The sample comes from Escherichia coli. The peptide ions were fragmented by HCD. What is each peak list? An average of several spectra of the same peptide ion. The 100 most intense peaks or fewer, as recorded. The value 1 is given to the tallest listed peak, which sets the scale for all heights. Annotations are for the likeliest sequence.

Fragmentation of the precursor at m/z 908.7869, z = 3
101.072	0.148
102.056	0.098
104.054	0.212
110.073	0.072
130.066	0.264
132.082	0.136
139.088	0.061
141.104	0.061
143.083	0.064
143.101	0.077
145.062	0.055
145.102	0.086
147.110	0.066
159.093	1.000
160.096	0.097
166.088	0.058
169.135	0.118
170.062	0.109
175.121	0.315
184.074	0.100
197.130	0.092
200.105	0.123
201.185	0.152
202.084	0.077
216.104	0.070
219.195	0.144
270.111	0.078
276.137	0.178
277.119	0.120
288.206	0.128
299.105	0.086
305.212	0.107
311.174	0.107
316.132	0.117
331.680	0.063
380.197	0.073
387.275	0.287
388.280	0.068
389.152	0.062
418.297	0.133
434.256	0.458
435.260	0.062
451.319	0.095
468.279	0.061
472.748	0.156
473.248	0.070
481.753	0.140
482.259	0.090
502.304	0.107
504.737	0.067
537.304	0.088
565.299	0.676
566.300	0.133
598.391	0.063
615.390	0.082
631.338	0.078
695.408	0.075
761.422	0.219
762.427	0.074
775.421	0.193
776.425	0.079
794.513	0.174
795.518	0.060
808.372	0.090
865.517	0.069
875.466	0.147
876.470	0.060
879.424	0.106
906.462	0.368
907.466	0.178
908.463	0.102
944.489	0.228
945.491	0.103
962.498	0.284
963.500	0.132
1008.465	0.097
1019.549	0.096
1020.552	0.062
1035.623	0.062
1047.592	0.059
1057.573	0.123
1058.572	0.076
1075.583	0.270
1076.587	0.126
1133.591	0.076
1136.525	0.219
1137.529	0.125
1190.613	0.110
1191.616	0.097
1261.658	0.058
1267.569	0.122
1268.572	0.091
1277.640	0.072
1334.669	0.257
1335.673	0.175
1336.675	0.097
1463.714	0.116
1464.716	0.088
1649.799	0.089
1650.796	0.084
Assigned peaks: Imm-W at 159.093; b2 at 565.299; b1 at 434.256; y7 at 906.462; y1 at 175.121; y3 at 387.275; b6 at 962.498; b7 at 1075.583; y12 at 1334.669; b6-H2O at 944.489; b4 at 761.422; Imm-M at 104.054; y6 at 775.421; y7 M+1 at 907.466; y12 M+1 at 1335.673; b5 at 875.466; b2 M+1 at 566.300; b6 M+1 at 963.500; y2 at 288.206; b7 M+1 at 1076.587; b7-H2O at 1057.573; int. PV-CO at 169.135; int. WE at 316.132; y13 at 1463.714; y10 at 1190.613; int. PVN at 311.174; whole tag at 305.212; y4 at 502.304; b6-H2O M+1 at 945.491; y7 M+2 at 908.463; int. NS-H2O at 184.074; Imm-E at 102.056; y10 M+1 at 1191.616; Imm-W M+1 at 160.096; y12 M+2 at 1336.675; y8 at 1019.549; int. PV at 197.130; y14 at 1649.799; y13 M+1 at 1464.716; a2 at 537.304; y14 M+1 at 1650.796; y5 at 615.390; y6 M+1 at 776.425; int. NS at 202.084; b7-H2O M+1 at 1058.572; y9 at 1133.591; b4 M+1 at 762.427; y11 at 1277.640; y3 M+1 at 388.280; b1 M+1 at 435.260; int. C[+57.0215]LD at 389.152; y8 M+1 at 1020.552; b5 M+1 at 876.470; a7 at 1047.592; b8 at 1261.658; int. GS at 145.062
Proposed sequence: [+304.2054]-EMPVNSIWEGSGNIMC[+57.0215]LDVLR (99%)
PTMs: an iTRAQ 8-plex tag on the N-terminus and carbamidomethylation on C16 | Elemental formula: C110[13C]7H190N31[15N]O36S3 | Bonds covered: 19 of 20 | Protein match: Putative acyl-CoA dehydrogenase AidB (aidB, P33224) | Organism: Escherichia coli | Stretches of unproven order: P3-V4